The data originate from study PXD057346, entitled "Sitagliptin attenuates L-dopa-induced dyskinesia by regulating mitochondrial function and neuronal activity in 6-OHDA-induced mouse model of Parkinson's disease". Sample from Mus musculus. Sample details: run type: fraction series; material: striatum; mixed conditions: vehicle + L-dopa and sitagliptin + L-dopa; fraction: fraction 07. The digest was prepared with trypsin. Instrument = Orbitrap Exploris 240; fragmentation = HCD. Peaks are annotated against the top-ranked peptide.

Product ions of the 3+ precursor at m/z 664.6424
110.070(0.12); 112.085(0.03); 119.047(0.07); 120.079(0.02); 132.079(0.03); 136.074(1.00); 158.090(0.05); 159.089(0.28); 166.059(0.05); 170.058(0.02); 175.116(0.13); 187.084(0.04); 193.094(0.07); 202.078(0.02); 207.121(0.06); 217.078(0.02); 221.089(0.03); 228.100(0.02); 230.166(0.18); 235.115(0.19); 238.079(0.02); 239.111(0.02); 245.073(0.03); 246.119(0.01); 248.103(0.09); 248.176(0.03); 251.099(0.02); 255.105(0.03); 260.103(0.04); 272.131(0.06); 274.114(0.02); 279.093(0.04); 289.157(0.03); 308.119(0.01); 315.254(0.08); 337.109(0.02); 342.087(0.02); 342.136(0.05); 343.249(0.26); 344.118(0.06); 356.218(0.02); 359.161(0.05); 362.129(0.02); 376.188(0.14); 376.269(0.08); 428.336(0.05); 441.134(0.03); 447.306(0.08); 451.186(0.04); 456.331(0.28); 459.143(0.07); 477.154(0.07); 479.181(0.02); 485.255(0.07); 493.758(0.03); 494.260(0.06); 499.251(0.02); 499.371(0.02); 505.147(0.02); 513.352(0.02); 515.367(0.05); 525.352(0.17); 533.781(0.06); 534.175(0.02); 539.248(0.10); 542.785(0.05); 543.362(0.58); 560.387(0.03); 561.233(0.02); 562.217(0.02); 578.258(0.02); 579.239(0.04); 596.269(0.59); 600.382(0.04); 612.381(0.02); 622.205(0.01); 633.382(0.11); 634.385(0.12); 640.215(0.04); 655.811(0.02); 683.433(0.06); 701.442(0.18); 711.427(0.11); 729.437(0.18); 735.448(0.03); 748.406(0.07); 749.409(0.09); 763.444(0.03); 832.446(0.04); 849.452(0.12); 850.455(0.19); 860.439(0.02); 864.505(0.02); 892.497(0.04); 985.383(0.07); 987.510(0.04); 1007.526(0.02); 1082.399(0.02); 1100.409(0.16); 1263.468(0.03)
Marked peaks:
175.116,y1
289.157,y2
376.188,y3
539.248,y4
596.269,y5
985.383,y8
1100.409,y9
1263.468,y10
343.249,b1
456.331,b2
543.362,b3
729.437,b4
892.497,b5
1007.526,b6
158.090,y1-17
272.131,y2-17
359.161,y3-17
578.258,y5-18
579.239,y5-17
1082.399,y9-18
525.352,b3-18
711.427,b4-18
315.254,a1
428.336,a2
515.367,a3
701.442,a4
864.505,a5
193.094,YG-28 internal
202.078,SN internal
221.089,YG internal
246.119,SW-28 internal
251.099,YS internal
274.114,SW internal
279.093,YD internal
308.119,GYS internal
342.087,DN[-17.0265]E internal
505.147,YDN[-17.0265]E internal
112.085,immonium R-17
136.074,immonium Y
159.089,immonium W
230.166,tag ion
Putative peptide: [+229.1629]-LISWYDN[-17.0265]EYGYSNR
ID confidence: 0.70
Neutral mass: 1990.905 Da